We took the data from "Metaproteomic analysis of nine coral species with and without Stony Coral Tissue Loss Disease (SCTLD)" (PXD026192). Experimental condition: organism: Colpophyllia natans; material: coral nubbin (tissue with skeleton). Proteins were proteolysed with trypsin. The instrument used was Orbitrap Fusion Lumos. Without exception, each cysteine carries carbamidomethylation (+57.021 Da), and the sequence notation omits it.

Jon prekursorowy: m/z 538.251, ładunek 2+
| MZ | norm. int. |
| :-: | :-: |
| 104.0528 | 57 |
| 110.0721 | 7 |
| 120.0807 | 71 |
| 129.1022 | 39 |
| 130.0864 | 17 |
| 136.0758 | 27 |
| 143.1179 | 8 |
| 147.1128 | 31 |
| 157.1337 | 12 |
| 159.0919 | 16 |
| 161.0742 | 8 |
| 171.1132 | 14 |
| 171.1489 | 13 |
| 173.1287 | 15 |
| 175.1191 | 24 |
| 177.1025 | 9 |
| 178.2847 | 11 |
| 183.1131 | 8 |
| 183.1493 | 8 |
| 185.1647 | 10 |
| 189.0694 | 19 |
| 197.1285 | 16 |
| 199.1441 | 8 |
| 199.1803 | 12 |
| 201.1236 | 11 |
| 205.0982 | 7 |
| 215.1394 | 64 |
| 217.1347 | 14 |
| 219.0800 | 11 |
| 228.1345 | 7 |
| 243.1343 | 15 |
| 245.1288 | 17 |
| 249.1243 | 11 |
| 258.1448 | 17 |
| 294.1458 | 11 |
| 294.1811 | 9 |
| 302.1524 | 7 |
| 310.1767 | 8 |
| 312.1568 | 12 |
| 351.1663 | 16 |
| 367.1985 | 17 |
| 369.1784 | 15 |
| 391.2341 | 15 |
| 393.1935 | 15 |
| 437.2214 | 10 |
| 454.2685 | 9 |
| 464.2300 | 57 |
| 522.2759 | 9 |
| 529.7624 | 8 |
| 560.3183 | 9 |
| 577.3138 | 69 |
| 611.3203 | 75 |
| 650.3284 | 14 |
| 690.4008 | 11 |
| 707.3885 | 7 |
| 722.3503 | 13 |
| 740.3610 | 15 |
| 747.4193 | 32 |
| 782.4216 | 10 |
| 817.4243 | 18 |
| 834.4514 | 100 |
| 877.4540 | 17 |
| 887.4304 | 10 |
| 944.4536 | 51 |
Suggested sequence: MGFEPFGYK - 99%
Elemental formula: C52H70N10O13S | Calculated mass: 1074.4845 Da | Share of listed intensity explained: 37% | Observed mass: 1074.487 Da
Annotation: 104.0528 imm M | 120.0807 imm F | 129.1022 y1-H2O | 130.0864 y1-NH3 | 136.0758 imm Y | 147.1128 y1 | 161.0742 a2 | 189.0694 b2 | 249.1243 y4-NH3++ | 302.1524 internal-PFG | 310.1767 y2 | 367.1985 y3 | 611.3203 y5 | 722.3503 y6-H2O | 740.3610 y6 | 887.4304 y7 | 944.4536 y8